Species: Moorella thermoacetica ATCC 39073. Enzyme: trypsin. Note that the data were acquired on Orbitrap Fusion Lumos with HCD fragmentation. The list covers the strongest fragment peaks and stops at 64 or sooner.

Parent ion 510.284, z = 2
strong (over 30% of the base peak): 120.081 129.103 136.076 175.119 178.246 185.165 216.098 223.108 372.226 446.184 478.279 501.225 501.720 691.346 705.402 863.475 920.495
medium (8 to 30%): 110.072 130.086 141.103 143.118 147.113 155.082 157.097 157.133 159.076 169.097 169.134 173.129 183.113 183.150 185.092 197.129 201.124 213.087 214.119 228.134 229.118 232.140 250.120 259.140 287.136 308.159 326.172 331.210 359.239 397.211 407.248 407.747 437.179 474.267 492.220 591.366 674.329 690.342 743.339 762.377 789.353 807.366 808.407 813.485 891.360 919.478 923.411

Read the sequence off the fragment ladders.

A precursor at m/z 510.284 with charge 2+ means a neutral mass of 1018.553 Da.

From a start of water plus a proton (19.018), the y ions read from the C-terminal end:
y1 175.119: +156.101 = R
y2 232.140: +57.021 = G
y3 331.210: +99.070 = V
y4 478.279: +147.069 = F
y5 591.366: +113.087 = L/I
y6 705.402: +114.036 = N
y8 863.475: +158.073 = a mass that would fit A + S, or G + T
y9 920.495: +57.020 = G
Subtract the last y ion from the whole peptide (MH+): 99.07 = V

Start at 1.007 (a proton) and follow the b series from the N-terminus:
b ion 157.097: +156.090 = a mass that would fit R, or G + V
b ion 214.119: +57.022 = G

The complement of y 705.402 lies 101.05 from b 214.119: T

VGGTNLFVGR, calculated mass 1018.556 Da, is the peptide that was matched. The masses do not tell L from I, so that choice is not read from the ladders.

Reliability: near certain, 99%
Fragment annotation:
y1	175.119
y2	232.140
y3	331.210
y4	478.279
y5	591.366
y6	705.402
y8	863.475
y9	920.495
b2	157.097
b3	214.119
a2	129.103
internal GGT	216.098
immonium F	120.081